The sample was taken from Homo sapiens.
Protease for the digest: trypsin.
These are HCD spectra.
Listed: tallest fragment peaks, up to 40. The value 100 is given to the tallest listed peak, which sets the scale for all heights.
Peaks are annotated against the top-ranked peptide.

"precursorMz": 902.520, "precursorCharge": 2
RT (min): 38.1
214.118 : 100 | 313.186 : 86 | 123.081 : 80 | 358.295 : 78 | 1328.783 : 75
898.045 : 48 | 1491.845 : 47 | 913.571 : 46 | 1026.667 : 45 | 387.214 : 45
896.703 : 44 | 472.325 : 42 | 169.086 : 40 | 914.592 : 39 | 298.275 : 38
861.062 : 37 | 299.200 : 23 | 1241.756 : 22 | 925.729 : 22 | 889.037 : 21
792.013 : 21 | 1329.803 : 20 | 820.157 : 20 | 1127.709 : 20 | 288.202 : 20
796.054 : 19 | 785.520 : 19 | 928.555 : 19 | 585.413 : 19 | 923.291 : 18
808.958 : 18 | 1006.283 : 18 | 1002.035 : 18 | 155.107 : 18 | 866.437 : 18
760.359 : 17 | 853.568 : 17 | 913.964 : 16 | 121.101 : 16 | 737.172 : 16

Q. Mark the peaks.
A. 288.202 y2 +IR, 472.325 y4 +AI, 585.413 y5 +I, 785.520 y7 +SI, 913.571 y8 +Q, 1026.667 y9 +I, 1127.709 y10 +T, 1241.756 y11 +N, 1328.783 y12 +S, 1491.845 y13 +Y, 214.118 b2 +[+43.0058]-AV, 313.186 b3 +V, 760.359 b7-H2O

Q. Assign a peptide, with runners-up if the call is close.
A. [+43.0058]-AVVYSNTIQSIIAIIR
ID confidence: firm, 99%
Other candidates: none close

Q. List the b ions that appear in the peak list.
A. b2 and b3.

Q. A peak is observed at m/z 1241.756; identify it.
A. The peak at m/z 1241.756 belongs to y11, i.e. the last 11 residues (NTIQSIIAIIR), charge 1+.